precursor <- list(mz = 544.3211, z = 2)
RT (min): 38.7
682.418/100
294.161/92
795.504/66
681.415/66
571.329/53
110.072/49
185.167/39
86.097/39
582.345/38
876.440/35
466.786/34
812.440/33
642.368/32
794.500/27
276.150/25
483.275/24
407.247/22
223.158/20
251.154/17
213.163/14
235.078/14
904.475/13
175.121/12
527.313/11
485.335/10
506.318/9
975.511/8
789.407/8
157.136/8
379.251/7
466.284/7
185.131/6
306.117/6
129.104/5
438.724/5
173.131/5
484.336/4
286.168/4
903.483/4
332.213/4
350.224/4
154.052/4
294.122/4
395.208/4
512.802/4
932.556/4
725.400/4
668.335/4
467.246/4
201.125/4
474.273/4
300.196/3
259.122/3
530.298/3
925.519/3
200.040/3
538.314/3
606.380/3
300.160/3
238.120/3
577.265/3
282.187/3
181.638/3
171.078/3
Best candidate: GVHIVVAT(-h2o)PGR, 85%
Molecular formula: C49H82N16O12; Mass error: -2.0 ppm; Matched intensity: 41%; Bond coverage: 6 of 10; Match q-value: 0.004; Precursor neutral mass: 1086.628 Da; Order not fixed by the main ion series: G1-V2, A7-G10
Fragment matches: 175.121: y1, 483.275: y5, 582.345: y6, 681.415: y7, 794.500: y8, 466.284: y9^2, 294.161: b3, 407.247: b4, 506.318: b5, 395.208: y4-17, 276.150: b3-18, 129.104: a2, 379.251: a4, 350.224: VHI internal, 86.097: immonium L/I, 110.072: immonium H

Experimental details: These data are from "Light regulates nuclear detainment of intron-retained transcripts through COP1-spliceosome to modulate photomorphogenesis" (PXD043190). Taxon: Arabidopsis thaliana. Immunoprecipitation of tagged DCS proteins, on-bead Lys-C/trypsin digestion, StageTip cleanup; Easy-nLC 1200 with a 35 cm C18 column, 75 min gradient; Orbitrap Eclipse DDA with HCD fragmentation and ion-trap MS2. Sample conditions: genotype: DCS2 overexpression (YFP tag); treatment: immunoprecipitation bait DCS2 (YFP tag). Proteins were subjected to digestion with trypsin. Fragmentation by HCD.